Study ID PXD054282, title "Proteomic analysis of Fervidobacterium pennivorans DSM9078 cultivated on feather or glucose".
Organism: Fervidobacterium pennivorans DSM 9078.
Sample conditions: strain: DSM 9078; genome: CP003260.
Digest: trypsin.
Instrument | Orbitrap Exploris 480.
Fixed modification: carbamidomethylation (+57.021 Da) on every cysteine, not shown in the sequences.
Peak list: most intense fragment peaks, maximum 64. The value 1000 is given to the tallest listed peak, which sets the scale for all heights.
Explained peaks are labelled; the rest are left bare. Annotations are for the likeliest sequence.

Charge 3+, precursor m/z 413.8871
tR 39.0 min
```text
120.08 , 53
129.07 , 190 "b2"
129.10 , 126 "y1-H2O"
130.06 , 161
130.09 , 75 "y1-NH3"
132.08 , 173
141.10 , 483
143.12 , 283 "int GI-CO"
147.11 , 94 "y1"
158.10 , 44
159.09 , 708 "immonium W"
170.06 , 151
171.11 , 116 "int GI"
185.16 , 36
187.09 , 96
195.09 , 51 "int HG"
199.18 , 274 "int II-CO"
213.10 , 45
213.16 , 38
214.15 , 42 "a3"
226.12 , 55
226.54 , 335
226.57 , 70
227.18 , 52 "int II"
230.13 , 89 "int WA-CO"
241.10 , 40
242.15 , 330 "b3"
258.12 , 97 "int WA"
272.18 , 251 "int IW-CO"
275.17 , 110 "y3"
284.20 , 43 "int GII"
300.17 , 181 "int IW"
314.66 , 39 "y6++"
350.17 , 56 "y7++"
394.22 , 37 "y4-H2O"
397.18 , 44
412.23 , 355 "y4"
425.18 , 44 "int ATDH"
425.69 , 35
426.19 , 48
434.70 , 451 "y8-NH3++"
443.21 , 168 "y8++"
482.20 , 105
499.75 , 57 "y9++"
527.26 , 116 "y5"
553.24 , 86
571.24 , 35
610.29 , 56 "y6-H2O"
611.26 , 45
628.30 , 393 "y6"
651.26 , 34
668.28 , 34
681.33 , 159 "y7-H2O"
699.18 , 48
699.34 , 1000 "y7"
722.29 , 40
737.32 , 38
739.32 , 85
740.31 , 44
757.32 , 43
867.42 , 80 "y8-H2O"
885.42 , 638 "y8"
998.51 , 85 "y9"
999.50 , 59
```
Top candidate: AGIIWATDHGAK (prob. 0.99)
Formula: C56H86N16O16
Bonds covered: 9 of 11
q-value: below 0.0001
Precursor neutral mass: 1238.639 Da
Termini: one end was not made by the enzyme
Order taken from the database: A1-G2, G10-A11